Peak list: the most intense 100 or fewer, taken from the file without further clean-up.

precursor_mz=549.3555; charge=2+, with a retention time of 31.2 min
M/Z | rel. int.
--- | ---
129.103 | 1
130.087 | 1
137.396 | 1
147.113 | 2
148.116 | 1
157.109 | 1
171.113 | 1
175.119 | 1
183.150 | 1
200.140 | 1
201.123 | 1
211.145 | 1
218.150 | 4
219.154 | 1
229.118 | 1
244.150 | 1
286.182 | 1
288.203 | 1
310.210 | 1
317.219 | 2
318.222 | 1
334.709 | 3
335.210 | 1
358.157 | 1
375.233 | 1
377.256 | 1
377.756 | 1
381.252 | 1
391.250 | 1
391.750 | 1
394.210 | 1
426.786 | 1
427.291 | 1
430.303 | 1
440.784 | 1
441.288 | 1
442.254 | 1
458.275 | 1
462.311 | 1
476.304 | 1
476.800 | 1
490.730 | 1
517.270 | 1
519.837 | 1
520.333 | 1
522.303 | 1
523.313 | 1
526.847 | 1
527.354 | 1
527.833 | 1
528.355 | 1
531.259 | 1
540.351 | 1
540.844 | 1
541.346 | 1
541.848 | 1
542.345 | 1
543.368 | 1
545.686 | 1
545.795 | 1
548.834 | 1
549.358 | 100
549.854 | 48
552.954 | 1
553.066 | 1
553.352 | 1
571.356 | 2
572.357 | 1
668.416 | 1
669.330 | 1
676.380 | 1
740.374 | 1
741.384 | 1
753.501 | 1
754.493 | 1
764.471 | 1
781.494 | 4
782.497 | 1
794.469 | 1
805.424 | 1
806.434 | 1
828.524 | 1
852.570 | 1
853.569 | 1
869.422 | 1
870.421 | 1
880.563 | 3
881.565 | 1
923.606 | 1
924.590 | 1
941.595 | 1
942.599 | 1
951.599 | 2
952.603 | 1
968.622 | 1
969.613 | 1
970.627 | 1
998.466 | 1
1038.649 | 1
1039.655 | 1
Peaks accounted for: y(1) at 147.113, y(2) at 218.150, y(3) at 317.219, y(4) at 430.303, y(5) at 527.354, y(8) at 828.524, b(4) at 458.275, b(5) at 571.356, b(5)++ at 286.182, b(6) at 668.416, b(6)++ at 334.709, b(7) at 781.494, b(7)++ at 391.250, b(8) at 880.563, b(8)++ at 440.784, b(9) at 951.599, b(9)++ at 476.304, y(1)-H2O at 129.103, y(1)-NH3 at 130.087, y(2)-H2O at 200.140, y(2)-NH3 at 201.123, b(5)-H2O at 553.352, b(7)-NH3 at 764.471, a(7) at 753.501, a(8) at 852.570, a(9) at 923.606, precursor-H2O++ at 540.351, precursor-NH3++ at 540.844, precursor++ at 549.358, int VA at 171.113, int LP-CO at 183.150, int LP at 211.145, int PIV at 310.210, int PIVA at 381.252, y(1) 13C at 148.116, y(2) 13C at 219.154, y(3) 13C at 318.222, b(6)++ 13C at 335.210, b(7)++ 13C at 391.750, b(8)++ 13C at 441.288, y(5) 13C at 528.355, precursor-NH3++ 13C at 541.346, precursor-NH3++ 13C2 at 541.848, precursor-NH3++ 13C3 at 542.345, precursor++ 13C at 549.854, b(5) 13C at 572.357, b(7) 13C at 782.497, a(8) 13C at 853.569, b(8) 13C at 881.565, b(9) 13C at 952.603
Interpretation: RLTSLPIVAK
Confidence in the match: high
Chemical formula: C50H92N14O13; Calculated monoisotopic mass: 1096.6968 Da; Explained intensity: 96%; Residues whose order the peaks leave open: R1-L2, T3-S4

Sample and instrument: The sample: run type: standard. Fragmentation type: HCD. Sample: chemically synthesised peptides.